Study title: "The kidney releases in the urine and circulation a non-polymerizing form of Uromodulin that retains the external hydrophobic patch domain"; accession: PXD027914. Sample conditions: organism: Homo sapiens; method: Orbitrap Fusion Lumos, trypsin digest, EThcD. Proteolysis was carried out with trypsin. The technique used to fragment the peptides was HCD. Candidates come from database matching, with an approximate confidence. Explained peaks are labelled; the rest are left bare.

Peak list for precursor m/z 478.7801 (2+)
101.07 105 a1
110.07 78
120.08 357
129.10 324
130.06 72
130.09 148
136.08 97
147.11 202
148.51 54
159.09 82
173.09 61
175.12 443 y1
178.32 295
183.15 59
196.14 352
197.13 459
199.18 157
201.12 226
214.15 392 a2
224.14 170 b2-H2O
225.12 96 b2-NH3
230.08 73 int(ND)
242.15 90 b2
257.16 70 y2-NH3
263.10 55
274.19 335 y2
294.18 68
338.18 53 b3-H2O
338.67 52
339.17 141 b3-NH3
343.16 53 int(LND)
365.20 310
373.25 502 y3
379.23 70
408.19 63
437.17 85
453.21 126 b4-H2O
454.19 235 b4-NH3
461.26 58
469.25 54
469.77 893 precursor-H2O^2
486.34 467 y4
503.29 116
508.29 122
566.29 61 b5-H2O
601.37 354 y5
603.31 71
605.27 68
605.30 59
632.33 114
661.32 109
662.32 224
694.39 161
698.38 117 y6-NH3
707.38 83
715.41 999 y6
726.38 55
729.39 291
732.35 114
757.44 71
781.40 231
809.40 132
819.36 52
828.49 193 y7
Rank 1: QLNDLVVR
Estimated confidence: almost certain, 99%
Other possibilities: none found
Modified residues: none
Elemental formula: C41H73N13O13
Theoretical neutral mass: 955.5451 Da
Intensity explained: 50%
Cleavages seen: 7 of 7
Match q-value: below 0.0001
Observed mass: 955.546 Da
Order not shown by the fragments: none